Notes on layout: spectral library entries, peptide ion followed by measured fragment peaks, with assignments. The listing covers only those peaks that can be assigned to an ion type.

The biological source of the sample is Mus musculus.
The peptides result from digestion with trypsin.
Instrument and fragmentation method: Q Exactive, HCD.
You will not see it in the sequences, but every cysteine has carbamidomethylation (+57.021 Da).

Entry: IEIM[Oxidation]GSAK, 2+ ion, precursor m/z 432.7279
	84.045 : 281 [imm. E-H2O]
	84.081 : 962 [imm. K-NH3]
	86.097 : 9999 [imm. L/I]
	102.055 : 389 [imm. E]
	129.102 : 1224 [y1-H2O]
	130.086 : 461 [y1-NH3]
	147.112 : 954 [y1]
	159.076 : 145 [internal SA]
	215.138 : 2335 [a2]
	218.149 : 315 [y2]
	243.133 : 1423 [b2]
	261.126 : 152 [internal IM[Oxidation]]
	305.181 : 111 [y3]
	311.665 : 167 [y6++]
	344.193 : 146 [y4-H2O]
	362.203 : 767 [y4]
	445.240 : 535 [y5-CH4SO]
	509.238 : 695 [y5]
	558.323 : 1389 [y6-CH4SO]
	622.321 : 1161 [y6]
	687.364 : 790 [y7-CH4SO]
	733.351 : 127 [y7-H2O]
	751.363 : 672 [y7]
Match probability: 99%

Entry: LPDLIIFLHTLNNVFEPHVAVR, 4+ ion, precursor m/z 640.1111
	183.148 : 640 [a2]
	185.091 : 1294 [internal PD-CO]
	201.122 : 1027 [internal DL-CO]
	213.086 : 4951 [internal PD]
	229.092 : 659 [internal NN]
	229.117 : 1189 [internal DL]
	235.118 : 1160 [internal PH]
	291.179 : 2609 [y5++]
	326.170 : 5093 [b3]
	339.705 : 4666 [y6++]
	342.201 : 843 [internal DLI]
	345.223 : 1877 [y3]
	395.220 : 1056 [y7-H2O++]
	411.259 : 1516 [a4]
	439.253 : 1850 [b4]
	444.292 : 2489 [y4]
	455.282 : 631 [internal DLII]
	477.760 : 608 [y8++]
	552.340 : 728 [b5]
	581.350 : 1394 [y5]
	678.402 : 9999 [y6]
	699.408 : 890 [internal PDLIIF]
	807.444 : 3015 [y7]
	807.922 : 796 [y14-H2O++]
	816.929 : 810 [y14++]
	873.468 : 620 [y15++]
	954.512 : 7007 [y8]
	1053.580 : 1050 [y9]
	1167.625 : 690 [y10]
	1281.664 : 692 [y11]
Match probability: 99%